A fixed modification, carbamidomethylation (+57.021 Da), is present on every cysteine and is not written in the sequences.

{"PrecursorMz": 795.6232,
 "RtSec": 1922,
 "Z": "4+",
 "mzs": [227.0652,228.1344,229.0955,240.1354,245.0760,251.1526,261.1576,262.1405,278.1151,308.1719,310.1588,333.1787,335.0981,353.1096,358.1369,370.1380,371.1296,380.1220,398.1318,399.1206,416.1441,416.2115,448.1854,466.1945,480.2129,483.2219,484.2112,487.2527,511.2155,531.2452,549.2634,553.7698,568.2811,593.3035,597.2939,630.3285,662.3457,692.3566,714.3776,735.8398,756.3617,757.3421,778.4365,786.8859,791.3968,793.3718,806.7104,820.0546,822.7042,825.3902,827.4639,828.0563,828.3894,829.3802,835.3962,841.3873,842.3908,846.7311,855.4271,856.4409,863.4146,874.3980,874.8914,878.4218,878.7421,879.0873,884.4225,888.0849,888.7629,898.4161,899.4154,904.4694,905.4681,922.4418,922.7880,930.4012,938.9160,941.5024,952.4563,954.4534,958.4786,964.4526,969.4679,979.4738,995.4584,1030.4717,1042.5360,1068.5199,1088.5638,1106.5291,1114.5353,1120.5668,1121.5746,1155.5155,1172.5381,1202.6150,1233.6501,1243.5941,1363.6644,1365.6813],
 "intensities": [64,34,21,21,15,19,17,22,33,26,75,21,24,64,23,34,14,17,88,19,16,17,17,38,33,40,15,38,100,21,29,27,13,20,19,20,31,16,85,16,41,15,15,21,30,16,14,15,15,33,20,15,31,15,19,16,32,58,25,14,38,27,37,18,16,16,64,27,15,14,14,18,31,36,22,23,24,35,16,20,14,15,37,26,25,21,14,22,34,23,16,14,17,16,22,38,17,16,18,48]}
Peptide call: EDGNILGHK(+226.08)LEYNYNSHNVYIM(+15.99)ADK
Confidence: high, 90%
Alternative assignments: none found
Modified residues: biotinylation on K9 and oxidation on M22
Calculated mass: 3178.4488 Da
Intensity explained: 36%
Bond coverage: 18 of 24
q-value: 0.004
Neutral mass: 3178.464 Da
Peak labels: 227.07 b2-H2O | 245.08 b2 | 262.14 y2 | 308.17 LGH internal | 333.18 y3 | 398.13 b4-H2O | 399.12 b4-NH3 | 416.14 b4 | 480.21 y4 | 511.22 b5-H2O | 549.26 GHK(+226.08) internal | 553.77 y9 2+ | 593.30 y5 | 597.29 y10 2+ | 662.35 LGHK(+226.08) internal | 735.84 y12 2+ | 756.36 y6 | 842.39 y14-CH4SO 2+ | 846.73 y19 3+ | 855.43 y7 | 874.40 y14 2+ | 884.42 y20 3+ | 930.40 y15-NH3 2+ | 938.92 y15 2+ | 952.46 y8-NH3 | 969.47 y8 | 995.46 y16 2+ | 1042.54 y9-CH4SO | 1106.53 y9 | 1172.54 y17 2+

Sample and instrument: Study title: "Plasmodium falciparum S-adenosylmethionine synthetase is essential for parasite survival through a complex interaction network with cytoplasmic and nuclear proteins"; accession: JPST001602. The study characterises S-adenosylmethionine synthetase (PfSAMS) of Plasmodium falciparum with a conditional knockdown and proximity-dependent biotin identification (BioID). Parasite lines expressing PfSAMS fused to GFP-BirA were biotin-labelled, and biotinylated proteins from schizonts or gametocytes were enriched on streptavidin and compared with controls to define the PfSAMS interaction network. Conditions of this sample: organism: Plasmodium falciparum; strain: NF54; extract: streptavidin pull-down of biotinylated proteins; method: nanoLC-MS/MS Orbitrap Exploris 480 DDA positive mode. Cleaved with trypsin. The fragments were produced by HCD.